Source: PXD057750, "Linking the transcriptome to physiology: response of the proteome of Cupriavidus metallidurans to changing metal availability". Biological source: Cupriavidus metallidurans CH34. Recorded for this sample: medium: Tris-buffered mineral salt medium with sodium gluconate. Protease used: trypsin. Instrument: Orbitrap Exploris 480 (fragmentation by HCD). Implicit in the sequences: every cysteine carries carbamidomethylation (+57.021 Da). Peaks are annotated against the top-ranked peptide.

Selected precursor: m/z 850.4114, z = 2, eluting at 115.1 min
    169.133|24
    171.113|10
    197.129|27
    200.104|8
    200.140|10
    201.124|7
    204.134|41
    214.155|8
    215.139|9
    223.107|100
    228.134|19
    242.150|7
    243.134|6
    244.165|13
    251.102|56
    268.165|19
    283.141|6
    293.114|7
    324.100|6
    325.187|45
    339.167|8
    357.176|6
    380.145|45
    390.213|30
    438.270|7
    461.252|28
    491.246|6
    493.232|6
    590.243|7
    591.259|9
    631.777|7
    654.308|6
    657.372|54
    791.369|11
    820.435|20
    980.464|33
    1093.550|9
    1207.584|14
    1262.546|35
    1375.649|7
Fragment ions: [(169.133, "int. PV-CO"), (171.113, "int. VA"), (197.129, "int. PV"), (200.140, "int. LN-CO"), (204.134, "y2"), (215.139, "int. EL-CO"), (223.107, "a2"), (228.134, "int. LN"), (243.134, "int. EL"), (251.102, "b2"), (268.165, "int. PVA"), (293.114, "int. YE"), (324.100, "int. CY"), (339.167, "int. ELN-H2O"), (357.176, "int. ELN"), (380.145, "b3"), (390.213, "y3"), (461.252, "y4"), (493.232, "b4"), (590.243, "b5-NH3"), (657.372, "y6"), (820.435, "y7"), (980.464, "y8"), (1093.550, "y9"), (1207.584, "y10")]
Top hit: SYELNICYPVAWGK, 99%
PTMs: only the fixed ones
Formula: C79H114N18O22S
Mass error: +0.4 ppm
Share of listed intensity explained: 77%
Organism: Cupriavidus metallidurans
Residues the ladder does not order: S1-Y2, P9-V10, G13-K14